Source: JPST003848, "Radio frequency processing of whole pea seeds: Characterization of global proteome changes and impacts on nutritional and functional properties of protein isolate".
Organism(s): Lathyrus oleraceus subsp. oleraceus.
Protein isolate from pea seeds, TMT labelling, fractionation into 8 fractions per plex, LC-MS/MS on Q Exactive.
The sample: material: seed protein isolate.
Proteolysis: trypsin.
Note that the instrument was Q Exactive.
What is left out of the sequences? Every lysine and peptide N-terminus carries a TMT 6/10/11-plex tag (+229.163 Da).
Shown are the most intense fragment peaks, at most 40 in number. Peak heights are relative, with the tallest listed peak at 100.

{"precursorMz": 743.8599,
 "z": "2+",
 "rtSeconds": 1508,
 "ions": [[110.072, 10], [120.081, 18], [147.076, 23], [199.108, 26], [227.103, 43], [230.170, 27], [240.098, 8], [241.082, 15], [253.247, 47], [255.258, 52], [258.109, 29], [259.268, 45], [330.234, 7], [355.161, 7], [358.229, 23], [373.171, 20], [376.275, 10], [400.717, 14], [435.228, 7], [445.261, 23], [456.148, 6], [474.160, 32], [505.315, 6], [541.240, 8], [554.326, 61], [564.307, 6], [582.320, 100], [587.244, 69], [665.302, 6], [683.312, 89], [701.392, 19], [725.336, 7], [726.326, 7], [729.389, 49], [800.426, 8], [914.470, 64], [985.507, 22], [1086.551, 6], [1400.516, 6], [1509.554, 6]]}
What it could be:
#1 QSHFANAEPEQ (prob. 0.99)
Theoretical neutral mass: 1485.7051 Da; Precursor error: +0.1 ppm; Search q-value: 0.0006; From protein: Convicilin (cvc, Q9M3X6); Position in protein: 583-593; Observed mass: 1485.705 Da; Termini: one end was not made by the enzyme; Residues whose order the peaks leave open: P9-E10
Peak identities: [(147.076, "y1"), (373.171, "y3"), (358.229, "b1"), (445.261, "b2"), (582.320, "b3"), (729.389, "b4"), (800.426, "b5"), (400.717, "b5^2+"), (914.470, "b6"), (985.507, "b7"), (258.109, "y2-18"), (355.161, "y3-18"), (564.307, "b3-18"), (330.234, "a1"), (554.326, "a3"), (701.392, "a4"), (199.108, "internal EP-28"), (227.103, "internal EP"), (110.072, "H immonium"), (120.081, "F immonium"), (230.170, "whole tag")]